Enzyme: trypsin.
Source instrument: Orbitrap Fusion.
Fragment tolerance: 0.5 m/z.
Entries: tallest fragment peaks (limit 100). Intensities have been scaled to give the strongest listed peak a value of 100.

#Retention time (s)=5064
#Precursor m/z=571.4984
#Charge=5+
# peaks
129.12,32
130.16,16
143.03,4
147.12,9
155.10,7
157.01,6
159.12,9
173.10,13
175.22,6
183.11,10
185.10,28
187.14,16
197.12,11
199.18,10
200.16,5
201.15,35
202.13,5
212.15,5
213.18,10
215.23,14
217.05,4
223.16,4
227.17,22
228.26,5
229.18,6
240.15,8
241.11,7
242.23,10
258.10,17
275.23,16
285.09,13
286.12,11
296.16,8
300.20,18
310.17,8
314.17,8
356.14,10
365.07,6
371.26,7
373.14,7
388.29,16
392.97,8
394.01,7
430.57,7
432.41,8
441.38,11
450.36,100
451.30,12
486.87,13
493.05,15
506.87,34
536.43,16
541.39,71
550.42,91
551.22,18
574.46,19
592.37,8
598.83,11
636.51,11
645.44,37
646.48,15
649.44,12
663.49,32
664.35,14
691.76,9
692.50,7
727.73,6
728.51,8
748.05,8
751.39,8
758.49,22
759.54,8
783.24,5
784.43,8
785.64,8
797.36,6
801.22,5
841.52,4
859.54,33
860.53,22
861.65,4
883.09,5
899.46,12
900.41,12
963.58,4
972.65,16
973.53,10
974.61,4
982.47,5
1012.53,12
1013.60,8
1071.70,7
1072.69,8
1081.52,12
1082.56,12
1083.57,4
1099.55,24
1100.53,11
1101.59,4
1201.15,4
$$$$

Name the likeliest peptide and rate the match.
HFLRDDDLSPEEQAEVLTLAADLKK
Estimated probability: 99%

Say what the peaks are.
* 147.12 = y1 +K
* 275.23 = y2 +K
* 388.29 = y3 +L
* 574.46 = y5 +AD
* 645.44 = y6 +A
* 758.49 = y7 +L
* 859.54 = y8 +T
* 972.65 = y9 +L
* 486.87 = y9++
* 1071.70 = y10 +V
* 636.51 = y12++ +AE
* 285.09 = b2 +HF
* 784.43 = b6
* 899.46 = b7 +D
* 450.36 = b7++
* 1012.53 = b8 +L
* 506.87 = b8++
* 1099.55 = b9 +S
* 550.42 = b9++
* 598.83 = b10++ +P
* 663.49 = b11++ +E
* 129.12 = y1-H2O
* 371.26 = y3-NH3
* 841.52 = y8-H2O
* 1081.52 = b9-H2O
* 536.43 = y10++ or b4-H2O
* 646.48 = y6 isotope
* 759.54 = y7 isotope
* 860.53 = y8 isotope
* 973.53 = y9 isotope
* 1013.60 = b8 isotope
* 1100.53 = b9 isotope